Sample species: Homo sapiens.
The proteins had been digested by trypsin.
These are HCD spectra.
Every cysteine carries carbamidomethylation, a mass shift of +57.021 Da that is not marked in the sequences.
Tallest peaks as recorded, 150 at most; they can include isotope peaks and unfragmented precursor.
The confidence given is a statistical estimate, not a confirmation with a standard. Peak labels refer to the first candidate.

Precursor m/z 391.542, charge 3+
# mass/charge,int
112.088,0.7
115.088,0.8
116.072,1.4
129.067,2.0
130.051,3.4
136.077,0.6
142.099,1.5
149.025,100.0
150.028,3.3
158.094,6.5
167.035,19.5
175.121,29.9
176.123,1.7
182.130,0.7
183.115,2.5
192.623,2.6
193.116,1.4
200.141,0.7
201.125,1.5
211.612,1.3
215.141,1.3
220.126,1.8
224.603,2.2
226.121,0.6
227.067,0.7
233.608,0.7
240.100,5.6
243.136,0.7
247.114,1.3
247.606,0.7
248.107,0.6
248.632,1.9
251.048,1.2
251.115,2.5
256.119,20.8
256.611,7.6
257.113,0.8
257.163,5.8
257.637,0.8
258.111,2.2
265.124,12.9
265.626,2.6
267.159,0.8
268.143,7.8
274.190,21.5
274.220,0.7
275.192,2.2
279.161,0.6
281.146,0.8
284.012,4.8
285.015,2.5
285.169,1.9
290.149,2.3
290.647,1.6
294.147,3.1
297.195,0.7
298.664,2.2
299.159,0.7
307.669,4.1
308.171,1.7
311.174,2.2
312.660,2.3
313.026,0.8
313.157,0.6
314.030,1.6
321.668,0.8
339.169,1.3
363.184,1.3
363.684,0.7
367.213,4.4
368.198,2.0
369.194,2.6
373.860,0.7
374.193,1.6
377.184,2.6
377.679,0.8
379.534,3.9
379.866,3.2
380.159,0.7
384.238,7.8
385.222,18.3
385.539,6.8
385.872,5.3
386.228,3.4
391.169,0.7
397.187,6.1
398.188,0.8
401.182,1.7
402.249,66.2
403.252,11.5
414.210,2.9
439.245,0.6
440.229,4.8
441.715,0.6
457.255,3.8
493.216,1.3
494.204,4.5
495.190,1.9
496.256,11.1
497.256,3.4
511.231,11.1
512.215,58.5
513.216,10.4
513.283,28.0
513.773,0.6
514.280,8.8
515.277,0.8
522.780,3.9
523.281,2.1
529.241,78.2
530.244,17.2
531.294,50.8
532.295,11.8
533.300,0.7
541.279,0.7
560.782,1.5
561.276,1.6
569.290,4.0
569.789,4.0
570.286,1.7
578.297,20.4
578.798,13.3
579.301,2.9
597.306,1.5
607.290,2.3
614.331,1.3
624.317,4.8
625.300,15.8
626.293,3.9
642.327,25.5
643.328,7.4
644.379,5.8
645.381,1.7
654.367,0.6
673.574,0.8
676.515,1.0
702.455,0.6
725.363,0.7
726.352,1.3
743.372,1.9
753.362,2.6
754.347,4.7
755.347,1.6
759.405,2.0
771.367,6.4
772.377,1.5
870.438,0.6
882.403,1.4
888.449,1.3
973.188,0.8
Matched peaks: 175.12 [y1 +R] | 274.19 [y2 +V] | 402.25 [y3 +Q] | 531.29 [y4 +E] | 644.38 [y5 +L] | 759.41 [y6 +D] | 888.45 [y7 +E] | 522.78 [y8(2+) +R] | 285.17 [b2 +QR] | 414.21 [b3 +E] | 529.24 [b4 +D] | 265.12 [b4(2+)] | 642.33 [b5 +L] | 321.67 [b5(2+)] | 771.37 [b6 +E] | 158.09 [y1-NH3] | 257.16 [y2-NH3] | 384.24 [y3-H2O] | 385.22 [y3-NH3] | 193.12 [y3-NH3(2+)] | 513.28 [y4-H2O] | 257.64 [y4-NH3(2+)] | 870.44 [y7-H2O] | 513.77 [y8-H2O(2+)] | 267.16 [b2-H2O] | 268.14 [b2-NH3] | 397.19 [b3-NH3] | 511.23 [b4-H2O] | 512.22 [b4-NH3] | 256.12 [b4-H2O(2+)] | 256.61 [b4-NH3(2+)] | 624.32 [b5-H2O] | 625.30 [b5-NH3] | 312.66 [b5-H2O(2+)] | 313.16 [b5-NH3(2+)] | 753.36 [b6-H2O] | 754.35 [b6-NH3] | 377.18 [b6-H2O(2+)] | 377.68 [b6-NH3(2+)] | 882.40 [b7-NH3] | 614.33 [a5] | 743.37 [a6] | 385.54 [prec-H2O(3+)] | 215.14 [int. LE-CO] | 240.10 [int. EQ-H2O] | 243.14 [int. LE] | 258.11 [int. EQ] | 401.18 [int. RED] | 112.09 [imm R-NH3] | 176.12 [y1 iso1] | 257.11 [b4-NH3(2+) iso1] | 265.63 [b4(2+) iso1] | 275.19 [y2 iso1] | 385.87 [prec-H2O(3+) iso1] | 386.23 [y3-NH3 iso1] | 398.19 [b3-NH3 iso1] | 403.25 [y3 iso1] | 513.22 [b4-NH3 iso1] | 523.28 [y8(2+) iso1] | 530.24 [b4 iso1] | 532.30 [y4 iso1] | 533.30 [y4 iso2] | 643.33 [b5 iso1] | 645.38 [y5 iso1] | 755.35 [b6-NH3 iso1] | 772.38 [b6 iso1]
Candidates:
1) QREDLEQVR (confidence 99%)
Explained intensity: 67% | Protein: Meiosis-specific nuclear structural protein 1 (MNS1, Q8NEH6) | Measured neutral mass: 1171.604 Da